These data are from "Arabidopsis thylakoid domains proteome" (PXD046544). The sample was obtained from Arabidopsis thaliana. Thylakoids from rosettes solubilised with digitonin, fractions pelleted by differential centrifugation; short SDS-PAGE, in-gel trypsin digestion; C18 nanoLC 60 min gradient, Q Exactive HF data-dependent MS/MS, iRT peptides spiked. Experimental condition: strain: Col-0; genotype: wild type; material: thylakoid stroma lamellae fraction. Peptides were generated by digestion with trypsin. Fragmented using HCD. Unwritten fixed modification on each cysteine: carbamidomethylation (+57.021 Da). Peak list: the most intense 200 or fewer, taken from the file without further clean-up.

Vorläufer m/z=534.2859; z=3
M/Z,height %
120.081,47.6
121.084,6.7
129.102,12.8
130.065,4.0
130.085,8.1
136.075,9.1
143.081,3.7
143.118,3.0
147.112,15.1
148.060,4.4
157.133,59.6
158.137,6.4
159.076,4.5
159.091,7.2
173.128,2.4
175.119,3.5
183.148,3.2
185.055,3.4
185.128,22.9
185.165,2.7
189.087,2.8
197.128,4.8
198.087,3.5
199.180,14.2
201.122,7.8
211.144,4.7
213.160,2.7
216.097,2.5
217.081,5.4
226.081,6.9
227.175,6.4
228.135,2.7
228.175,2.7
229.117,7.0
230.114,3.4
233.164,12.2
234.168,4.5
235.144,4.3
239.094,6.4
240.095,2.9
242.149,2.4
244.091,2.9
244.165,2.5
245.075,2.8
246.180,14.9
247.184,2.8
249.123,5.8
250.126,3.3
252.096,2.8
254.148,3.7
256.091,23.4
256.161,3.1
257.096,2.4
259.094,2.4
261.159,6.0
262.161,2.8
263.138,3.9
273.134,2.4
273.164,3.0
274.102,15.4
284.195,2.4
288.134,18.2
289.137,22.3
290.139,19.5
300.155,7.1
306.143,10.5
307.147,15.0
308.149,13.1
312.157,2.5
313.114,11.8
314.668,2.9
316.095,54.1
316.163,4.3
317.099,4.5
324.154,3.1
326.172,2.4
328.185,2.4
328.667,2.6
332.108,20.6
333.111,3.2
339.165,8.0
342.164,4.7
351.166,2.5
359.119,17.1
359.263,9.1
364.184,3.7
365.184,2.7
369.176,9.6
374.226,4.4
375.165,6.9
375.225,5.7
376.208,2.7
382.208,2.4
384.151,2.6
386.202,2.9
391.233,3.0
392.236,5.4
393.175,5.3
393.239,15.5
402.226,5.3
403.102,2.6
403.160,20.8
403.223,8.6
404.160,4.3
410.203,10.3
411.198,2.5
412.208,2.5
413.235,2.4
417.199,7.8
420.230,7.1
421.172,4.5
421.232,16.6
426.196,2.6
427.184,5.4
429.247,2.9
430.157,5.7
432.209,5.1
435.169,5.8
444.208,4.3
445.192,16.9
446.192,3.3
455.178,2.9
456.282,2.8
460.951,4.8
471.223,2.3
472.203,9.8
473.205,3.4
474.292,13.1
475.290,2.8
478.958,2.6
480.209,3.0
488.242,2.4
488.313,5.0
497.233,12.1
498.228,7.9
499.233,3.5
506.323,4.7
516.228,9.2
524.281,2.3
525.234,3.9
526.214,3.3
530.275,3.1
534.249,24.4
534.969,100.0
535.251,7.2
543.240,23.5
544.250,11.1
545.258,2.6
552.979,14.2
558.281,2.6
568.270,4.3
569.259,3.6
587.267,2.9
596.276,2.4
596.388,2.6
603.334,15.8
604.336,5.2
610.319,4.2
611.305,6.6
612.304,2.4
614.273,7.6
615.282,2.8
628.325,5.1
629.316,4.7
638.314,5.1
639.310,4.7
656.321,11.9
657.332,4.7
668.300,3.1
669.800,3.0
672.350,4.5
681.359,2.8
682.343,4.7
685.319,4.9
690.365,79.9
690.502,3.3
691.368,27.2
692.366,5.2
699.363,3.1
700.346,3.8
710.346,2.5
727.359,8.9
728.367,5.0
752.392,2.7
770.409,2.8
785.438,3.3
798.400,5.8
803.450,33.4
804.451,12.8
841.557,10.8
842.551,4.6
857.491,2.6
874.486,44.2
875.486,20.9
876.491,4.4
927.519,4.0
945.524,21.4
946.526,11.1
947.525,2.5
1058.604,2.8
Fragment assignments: y1+ +K at 147.112; y2+ +V at 246.180; y3+ +I at 359.263; y4+ +D at 474.292; y5+ +E at 603.334; y6+ +S at 690.365; y7+ +L at 803.450; y7++ at 402.226; y8+ +A at 874.486; y9+ +A at 945.524; y10+ +I at 1058.604; b2+ +AL at 185.128; b3+ +D at 300.155; b5+ +S(+27.99)Q at 543.240; b6+ +I at 656.321; b7+ +A at 727.359; b8+ +A at 798.400; y1-H2O+ at 129.102; y1-NH3+ at 130.085; y4-H2O+ at 456.282; y6-H2O+ at 672.350; y7-H2O+ at 785.438; y9-H2O+ at 927.519; y13-NH3++ at 700.346; b5-H2O+ at 525.234; b5-NH3+ at 526.214; b6-H2O+ at 638.314; a2+ at 157.133; a6+ at 628.325; a7+ at 699.363; internal DIV at 328.185; internal SED at 332.108; internal DS(+27.99)Q at 359.119; internal LSED at 445.192; internal LDS(+27.99)Q at 472.203; a2+ isotope at 158.137; y2+ isotope at 247.184; internal SED isotope at 333.111; internal LSED isotope at 446.192; internal LDS(+27.99)Q isotope at 473.205; y5+ isotope at 604.336; y6+ isotope at 691.368; y6+ 2nd isotope at 692.366; b7+ isotope at 728.367; y7+ isotope at 804.451; y8+ isotope at 875.486; y8+ 2nd isotope at 876.491; y9+ isotope at 946.526; y9+ 2nd isotope at 947.525
Assignment: ALDS(+27.99)QIAALSEDIVK [likely, 75%]
Precursor neutral mass: 1599.836 Da